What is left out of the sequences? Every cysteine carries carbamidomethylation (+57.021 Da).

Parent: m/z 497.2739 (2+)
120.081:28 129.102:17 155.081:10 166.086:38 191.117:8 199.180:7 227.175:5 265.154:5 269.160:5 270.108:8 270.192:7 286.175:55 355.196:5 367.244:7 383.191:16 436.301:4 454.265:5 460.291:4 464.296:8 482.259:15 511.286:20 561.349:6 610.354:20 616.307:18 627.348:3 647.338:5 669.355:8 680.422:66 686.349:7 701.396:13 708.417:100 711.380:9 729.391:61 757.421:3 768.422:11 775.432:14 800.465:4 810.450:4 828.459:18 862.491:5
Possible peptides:
- AFKPGDLVF (prob. 0.99)
Elemental formula: C49H72N10O12; Precursor error: +0.1 ppm; Explained intensity: 41%; Bonds covered: 5 of 8; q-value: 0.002; Protein match: Hepatoma-derived growth factor-related protein 2 (HDGFL2, Q7Z4V5); Location: 4-12; Observed mass: 992.533 Da; Order taken from the database: A1-F2, P4-D6
Annotation:
120.081 28 imm(F)
129.102 17 unassigned
155.081 10 unassigned
166.086 38 y1
191.117 8 a2
199.180 7 unassigned
227.175 5 unassigned
265.154 5 y2
269.160 5 unassigned
270.108 8 int PGD
270.192 7 unassigned
286.175 55 unassigned
355.196 5 unassigned
367.244 7 unassigned
383.191 16 int PGDL
436.301 4 unassigned
454.265 5 unassigned
460.291 4 unassigned
464.296 8 unassigned
482.259 15 int PGDLV
511.286 20 unassigned
561.349 6 unassigned
610.354 20 unassigned
616.307 18 b6
627.348 3 unassigned
647.338 5 y6
669.355 8 unassigned
680.422 66 unassigned
686.349 7 unassigned
701.396 13 a7
708.417 100 unassigned
711.380 9 b7-H2O
729.391 61 b7
757.421 3 y7-H2O
768.422 11 unassigned
775.432 14 y7
800.465 4 a8
810.450 4 b8-H2O
828.459 18 b8
862.491 5 unassigned

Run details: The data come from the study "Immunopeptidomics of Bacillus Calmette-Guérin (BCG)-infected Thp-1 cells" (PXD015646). The sample: organism: Homo sapiens infected with Mycobacterium bovis BCG; strain: THP-1; material: macrophage-like cells (PMA-differentiated); treatment: infection with BCG-GFP; extract: HLA class I-bound peptides (W6/32 immunoprecipitation); fraction: pooled odd HPLC fractions. Digestion enzyme: none used. Which instrument? Orbitrap Fusion Lumos.